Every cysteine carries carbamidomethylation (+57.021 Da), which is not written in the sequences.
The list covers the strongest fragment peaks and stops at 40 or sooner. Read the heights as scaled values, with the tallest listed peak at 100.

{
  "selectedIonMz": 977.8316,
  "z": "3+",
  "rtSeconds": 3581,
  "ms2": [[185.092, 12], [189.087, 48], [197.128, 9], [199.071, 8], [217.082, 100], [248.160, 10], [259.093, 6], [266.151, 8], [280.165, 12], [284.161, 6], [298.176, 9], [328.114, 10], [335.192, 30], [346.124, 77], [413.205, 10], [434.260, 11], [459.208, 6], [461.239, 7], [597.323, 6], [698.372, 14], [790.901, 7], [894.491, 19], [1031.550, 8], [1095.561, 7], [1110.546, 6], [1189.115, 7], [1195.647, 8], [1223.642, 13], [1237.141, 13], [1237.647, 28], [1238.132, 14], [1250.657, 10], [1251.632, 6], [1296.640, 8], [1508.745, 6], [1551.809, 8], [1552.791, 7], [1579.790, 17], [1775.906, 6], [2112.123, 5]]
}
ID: SEELPSVEAENQVRLPGMAPVTYVSTK
Confidence in the match: probable
Chemical formula: C127H207N33O44S; Error: +1.2 ppm; Bonds covered: 10 of 26; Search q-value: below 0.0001; Neutral mass: 2930.473 Da
Interpreted peaks:
217.082 → b2+
346.124 → b3+
189.087 → a2+
335.192 → y3+
1237.647 → y23++ M+1
894.491 → y8+
698.372 → y6+
1237.141 → y23++
185.092 → PS internal
280.165 → LPS-H2O internal
434.260 → y4+
413.205 → PSVE internal
248.160 → y2+
328.114 → b3-H2O+
298.176 → LPS internal
197.128 → PV internal
266.151 → PSV-H2O internal
199.071 → b2-H2O+
461.239 → PVTY internal
1095.561 → y20++
284.161 → PSV internal
597.323 → y5+
259.093 → EE internal
459.208 → b4+

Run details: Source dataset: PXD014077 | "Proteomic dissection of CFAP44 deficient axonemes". Derived from Leishmania mexicana MHOM/GT/2001/U1103. Recorded for this sample: strain: MHOM/GT/2001/U1103 Cas9 T7; material: flagellar skeletons (axonemes) of promastigotes; genotype: parental (Cas9 T7); extract: detergent- and salt-insoluble flagellar skeleton fraction. The protein sample was treated with trypsin for digestion. Fragmentation by HCD; spectra measured on Q Exactive.